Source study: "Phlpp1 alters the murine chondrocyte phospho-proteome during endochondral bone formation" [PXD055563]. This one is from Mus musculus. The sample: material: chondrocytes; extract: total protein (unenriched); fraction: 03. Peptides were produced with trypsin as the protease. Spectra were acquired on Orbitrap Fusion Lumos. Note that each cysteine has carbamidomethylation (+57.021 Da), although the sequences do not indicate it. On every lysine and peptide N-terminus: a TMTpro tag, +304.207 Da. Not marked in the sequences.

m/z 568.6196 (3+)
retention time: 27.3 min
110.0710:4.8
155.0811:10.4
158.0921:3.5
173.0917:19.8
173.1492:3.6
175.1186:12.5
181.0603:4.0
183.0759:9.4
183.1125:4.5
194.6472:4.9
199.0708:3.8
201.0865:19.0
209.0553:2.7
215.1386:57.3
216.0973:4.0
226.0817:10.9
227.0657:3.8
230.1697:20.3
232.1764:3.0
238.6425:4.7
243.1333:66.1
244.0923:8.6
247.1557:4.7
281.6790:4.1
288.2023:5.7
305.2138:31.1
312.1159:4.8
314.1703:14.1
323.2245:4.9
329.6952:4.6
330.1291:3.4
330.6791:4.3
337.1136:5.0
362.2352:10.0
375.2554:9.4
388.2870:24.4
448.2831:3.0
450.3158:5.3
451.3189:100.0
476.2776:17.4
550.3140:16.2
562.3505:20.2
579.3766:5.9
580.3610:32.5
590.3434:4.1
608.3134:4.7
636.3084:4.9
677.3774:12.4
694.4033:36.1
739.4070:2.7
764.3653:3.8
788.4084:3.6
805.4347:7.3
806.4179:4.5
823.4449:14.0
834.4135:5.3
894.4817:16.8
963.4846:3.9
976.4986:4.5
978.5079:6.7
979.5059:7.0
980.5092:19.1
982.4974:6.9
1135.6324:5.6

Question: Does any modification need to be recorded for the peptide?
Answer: Modifications to report: none.

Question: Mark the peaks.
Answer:
451.3189 y1
579.3766 y2
739.4070 y3
362.2352 b1
476.2776 b2
636.3084 b3
764.3653 b4
562.3505 y2-NH3
281.6790 y2-NH3++
448.2831 a2
608.3134 a3
305.2138 tag ion

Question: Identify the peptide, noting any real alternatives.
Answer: GNCQNSCQK
Conf.: high, 99%

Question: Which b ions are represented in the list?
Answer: b1, b2, b3 and b4.

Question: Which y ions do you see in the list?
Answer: y1, y2 and y3.

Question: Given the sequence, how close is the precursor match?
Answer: The calculated value is m/z 568.6198, and the resulting error is -0.4 ppm.

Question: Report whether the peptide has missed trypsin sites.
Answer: None.